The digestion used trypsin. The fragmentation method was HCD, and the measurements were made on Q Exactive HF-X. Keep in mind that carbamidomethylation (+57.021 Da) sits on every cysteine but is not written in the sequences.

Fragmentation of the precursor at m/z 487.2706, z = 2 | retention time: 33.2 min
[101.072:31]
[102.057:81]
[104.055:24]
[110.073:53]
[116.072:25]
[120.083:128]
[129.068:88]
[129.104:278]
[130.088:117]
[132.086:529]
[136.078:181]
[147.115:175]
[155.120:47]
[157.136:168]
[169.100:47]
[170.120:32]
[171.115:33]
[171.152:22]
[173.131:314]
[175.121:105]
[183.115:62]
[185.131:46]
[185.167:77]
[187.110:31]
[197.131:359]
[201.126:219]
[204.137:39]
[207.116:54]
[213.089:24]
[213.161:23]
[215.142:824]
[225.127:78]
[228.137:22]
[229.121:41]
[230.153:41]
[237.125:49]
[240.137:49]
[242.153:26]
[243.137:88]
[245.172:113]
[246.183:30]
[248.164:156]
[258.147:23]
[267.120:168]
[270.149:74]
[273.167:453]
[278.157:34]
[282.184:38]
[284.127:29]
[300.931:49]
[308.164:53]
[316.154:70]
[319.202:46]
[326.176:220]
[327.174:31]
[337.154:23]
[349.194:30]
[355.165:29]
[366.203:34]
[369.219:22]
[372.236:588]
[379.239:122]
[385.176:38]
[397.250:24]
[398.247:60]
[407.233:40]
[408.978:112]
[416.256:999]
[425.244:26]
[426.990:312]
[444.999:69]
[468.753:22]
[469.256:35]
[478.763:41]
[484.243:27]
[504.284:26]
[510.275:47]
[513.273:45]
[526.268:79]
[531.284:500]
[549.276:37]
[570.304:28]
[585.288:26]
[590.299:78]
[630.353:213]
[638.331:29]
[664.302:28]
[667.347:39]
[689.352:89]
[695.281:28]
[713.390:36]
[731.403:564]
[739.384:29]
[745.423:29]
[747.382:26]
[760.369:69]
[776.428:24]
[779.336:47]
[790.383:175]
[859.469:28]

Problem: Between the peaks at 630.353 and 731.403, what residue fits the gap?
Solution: Gap of 101.050 observed, consistent with residue mass 101.048 for threonine (T).

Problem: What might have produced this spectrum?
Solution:
1. EITVDPATK	very strong

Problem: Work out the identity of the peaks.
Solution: 102.057 (a1), 129.104 (y1-H2O), 130.088 (y1-NH3), 147.115 (y1), 215.142 (a2), 225.127 (b2-H2O), 230.153 (y2-H2O), 243.137 (b2), 248.164 (y2), 270.149 (int PAT), 284.127 (int DPA), 316.154 (int TVD), 319.202 (y3), 326.176 (b3-H2O), 366.203 (y7^2+), 385.176 (int DPAT), 398.247 (y4-H2O), 416.256 (y4), 425.244 (b4-H2O), 513.273 (y5-H2O), 531.284 (y5), 630.353 (y6), 713.390 (y7-H2O), 731.403 (y7)

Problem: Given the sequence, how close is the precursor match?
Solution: Theory gives m/z 487.2637; the error is then +14.2 ppm.